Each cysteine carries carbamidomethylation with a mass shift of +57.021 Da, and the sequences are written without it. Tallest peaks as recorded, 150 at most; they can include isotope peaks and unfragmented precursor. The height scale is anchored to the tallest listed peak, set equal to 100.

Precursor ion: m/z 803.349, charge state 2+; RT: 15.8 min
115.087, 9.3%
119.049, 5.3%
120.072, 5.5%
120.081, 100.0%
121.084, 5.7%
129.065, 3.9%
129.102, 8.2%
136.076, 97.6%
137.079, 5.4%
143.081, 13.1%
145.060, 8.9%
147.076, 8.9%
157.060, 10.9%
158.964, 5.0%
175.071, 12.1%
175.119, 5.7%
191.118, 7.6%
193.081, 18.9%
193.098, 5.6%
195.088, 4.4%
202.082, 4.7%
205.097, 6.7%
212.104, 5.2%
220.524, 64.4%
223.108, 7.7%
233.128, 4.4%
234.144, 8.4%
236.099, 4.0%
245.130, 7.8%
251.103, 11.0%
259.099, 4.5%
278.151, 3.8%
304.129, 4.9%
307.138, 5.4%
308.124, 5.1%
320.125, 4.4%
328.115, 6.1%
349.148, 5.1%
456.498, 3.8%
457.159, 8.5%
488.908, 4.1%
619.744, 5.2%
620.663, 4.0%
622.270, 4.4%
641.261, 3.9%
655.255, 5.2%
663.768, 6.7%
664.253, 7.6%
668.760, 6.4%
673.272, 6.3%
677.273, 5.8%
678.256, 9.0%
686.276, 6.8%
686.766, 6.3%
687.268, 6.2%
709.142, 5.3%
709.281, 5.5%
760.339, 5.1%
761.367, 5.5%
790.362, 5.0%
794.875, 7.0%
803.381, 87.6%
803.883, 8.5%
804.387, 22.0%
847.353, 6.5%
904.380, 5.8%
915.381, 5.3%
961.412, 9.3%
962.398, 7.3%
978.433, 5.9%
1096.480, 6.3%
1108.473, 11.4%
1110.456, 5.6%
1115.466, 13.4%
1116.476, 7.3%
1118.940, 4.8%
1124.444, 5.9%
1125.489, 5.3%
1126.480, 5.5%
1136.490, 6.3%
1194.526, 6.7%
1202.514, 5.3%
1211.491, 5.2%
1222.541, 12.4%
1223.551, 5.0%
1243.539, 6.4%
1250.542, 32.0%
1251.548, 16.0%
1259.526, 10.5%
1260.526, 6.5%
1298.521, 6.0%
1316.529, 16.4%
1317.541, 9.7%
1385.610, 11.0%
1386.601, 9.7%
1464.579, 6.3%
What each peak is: 193.081: y2, 1115.466: y13, 1202.514: y14, 1259.526: y15, 1316.529: y16, 143.081: b2, 761.367: b9, 1136.490: b14, 1250.542: b16, 175.071: y2-H2O, 1298.521: y16-H2O, 115.087: a2, 145.060: internal-GS, 202.082: internal-GGS, 205.097: internal-FG, 223.108: internal-YS-CO, 251.103: internal-YS, 308.124: internal-GYS, 349.148: internal-FGGS, 120.081: immonium F, 136.076: immonium Y, 121.084: immonium F iso1, 137.079: immonium Y iso1, 1116.476: y13 iso1, 1251.548: b16 iso1, 1260.526: y15 iso1, 1317.541: y16 iso1
Interpretation: AAFGGSGGRGSSSGGGYSS
Estimated probability: 0.99
Alternatives: -
Modifications: none
Molecular formula: C64H96N22O27
Explained intensity: 43%
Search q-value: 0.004
Neutral mass: 1604.683 Da
Order not fixed by the main ion series: G7-R9, G10-G14

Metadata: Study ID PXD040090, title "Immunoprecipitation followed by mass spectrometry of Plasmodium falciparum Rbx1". The sample derives from Plasmodium falciparum 3D7. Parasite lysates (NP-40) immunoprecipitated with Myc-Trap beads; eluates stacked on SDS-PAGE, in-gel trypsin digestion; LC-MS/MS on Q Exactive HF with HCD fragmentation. Sample details: treatment: Myc-Trap immunoprecipitation; extract: anti-Myc immunoprecipitate eluate. Enzymatic digestion was performed using trypsin. MS2 spectra: HCD, acquired on Q Exactive HF.